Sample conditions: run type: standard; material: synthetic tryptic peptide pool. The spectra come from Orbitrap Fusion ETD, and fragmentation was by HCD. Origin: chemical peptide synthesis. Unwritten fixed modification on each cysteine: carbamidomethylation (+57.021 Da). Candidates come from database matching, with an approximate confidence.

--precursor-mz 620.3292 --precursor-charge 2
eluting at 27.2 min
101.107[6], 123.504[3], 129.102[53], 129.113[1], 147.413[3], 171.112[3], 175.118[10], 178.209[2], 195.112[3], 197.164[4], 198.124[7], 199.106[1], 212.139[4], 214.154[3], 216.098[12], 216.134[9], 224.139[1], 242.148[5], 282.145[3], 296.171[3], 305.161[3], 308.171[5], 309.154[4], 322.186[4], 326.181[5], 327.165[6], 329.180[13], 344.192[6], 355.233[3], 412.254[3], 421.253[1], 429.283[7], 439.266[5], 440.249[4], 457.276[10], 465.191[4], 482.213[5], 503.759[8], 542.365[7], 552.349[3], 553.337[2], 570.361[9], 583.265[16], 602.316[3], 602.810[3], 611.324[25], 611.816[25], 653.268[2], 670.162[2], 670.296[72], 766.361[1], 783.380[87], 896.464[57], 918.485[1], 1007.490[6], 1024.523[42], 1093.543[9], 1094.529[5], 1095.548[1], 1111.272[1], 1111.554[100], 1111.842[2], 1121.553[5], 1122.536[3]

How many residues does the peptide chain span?
Length: 10 residues.

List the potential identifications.
KSQLLSTCFR, 99%

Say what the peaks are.
175.12,y1
322.19,y2
482.21,y3
583.27,y4
670.30,y5
783.38,y6
896.46,y7
1024.52,y8
1111.55,y9
216.13,b2
344.19,b3
457.28,b4
570.36,b5
305.16,y2-NH3
465.19,y3-NH3
653.27,y5-NH3
1007.49,y8-NH3
503.76,y8-H2O(2+)
1093.54,y9-H2O
1094.53,y9-NH3
198.12,b2-H2O
199.11,b2-NH3
326.18,b3-H2O
327.17,b3-NH3
439.27,b4-H2O
440.25,b4-NH3
552.35,b5-H2O
553.34,b5-NH3
101.11,a1
429.28,a4
542.37,a5
611.32,parent-H2O(2+)
611.82,parent-NH3(2+)
214.15,internal-QL-CO
216.10,internal-SQ
242.15,internal-QL
329.18,internal-SQL
355.23,internal-QLL
129.11,imm. R
1095.55,y9-NH3+i

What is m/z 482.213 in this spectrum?
For m/z 482.213, the assignment is y3: the last 3 residues (CFR), charge 1+.

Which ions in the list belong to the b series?
b2, b3, b4 and b5.